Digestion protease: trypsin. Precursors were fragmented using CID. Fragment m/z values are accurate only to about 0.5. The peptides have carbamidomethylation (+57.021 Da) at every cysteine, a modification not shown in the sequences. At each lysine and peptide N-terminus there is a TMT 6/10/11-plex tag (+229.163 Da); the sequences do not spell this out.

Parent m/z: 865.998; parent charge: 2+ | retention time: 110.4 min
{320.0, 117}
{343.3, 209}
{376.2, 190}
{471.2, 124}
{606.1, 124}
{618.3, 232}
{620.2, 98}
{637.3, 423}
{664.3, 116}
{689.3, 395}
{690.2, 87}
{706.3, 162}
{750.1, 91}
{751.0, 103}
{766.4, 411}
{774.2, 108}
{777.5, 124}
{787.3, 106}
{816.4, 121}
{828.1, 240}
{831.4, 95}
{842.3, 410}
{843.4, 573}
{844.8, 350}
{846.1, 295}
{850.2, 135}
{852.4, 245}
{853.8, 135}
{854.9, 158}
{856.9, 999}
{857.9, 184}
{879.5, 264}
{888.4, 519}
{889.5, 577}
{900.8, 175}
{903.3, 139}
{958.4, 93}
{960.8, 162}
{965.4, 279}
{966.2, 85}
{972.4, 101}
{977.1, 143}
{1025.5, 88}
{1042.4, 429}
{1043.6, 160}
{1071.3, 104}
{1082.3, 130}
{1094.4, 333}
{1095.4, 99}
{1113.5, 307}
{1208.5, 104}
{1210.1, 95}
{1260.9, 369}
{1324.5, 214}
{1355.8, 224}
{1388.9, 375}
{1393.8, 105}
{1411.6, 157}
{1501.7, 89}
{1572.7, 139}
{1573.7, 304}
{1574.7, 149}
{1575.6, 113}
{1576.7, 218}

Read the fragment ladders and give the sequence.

The neutral mass of the precursor (m/z 865.998, 2+) is 1729.981 Da.

The y ladder begins at 19.018 (water plus a proton) and is read from the C-terminus:
y1 376.2: +357.2 = K(+229.16)
y3 637.3: +261.1 = possibly C(+57.02) + T, or F + N, or M(+15.99) + N
y4 766.4: +129.1 = E
y5 879.5: +113.1 = L/I
y6 1042.4: +162.9 = Y
y7 1113.5: +71.1 = A
y8 1260.9: +147.4 = F
y9 1388.9: +128.0 = Q
From: last y ion; to: whole peptide (MH+); difference: 342.1 = L/I with the terminal +229.16

In the b series, reading runs from the N-terminus and begins at a proton (1.007):
b1 343.3: +342.3 = L/I with the terminal +229.16
b2 471.2: +127.9 = Q
b3 618.3: +147.1 = F
b4 689.3: +71.0 = A
b5 852.4: +163.1 = Y
b6 965.4: +113.0 = L/I
b7 1094.4: +129.0 = E
b8 1208.5: +114.1 = N
b9 1355.8: +147.3 = F
MH+ less water exceeds the last b ion by 357.2, corresponding to K(+229.16)

For the matched peptide, LQFAYLENFK, the calculated mass is 1729.981 Da. These steps cannot tell L from I.

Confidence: 99%
Identified fragments: b1 343.3, y1 376.2, b2 471.2, b3 618.3, y3-NH3 620.2, y3 637.3, b4 689.3, b4 iso1 690.2, y4 766.4, b5 852.4, precursor-H2O++ 856.9, y5 879.5, b6 965.4, b6 iso1 966.2, y6-NH3 1025.5, y6 1042.4, y6 iso1 1043.6, b7 1094.4, b7 iso1 1095.4, y7 1113.5, b8 1208.5, y8 1260.9, b9 1355.8, y9 1388.9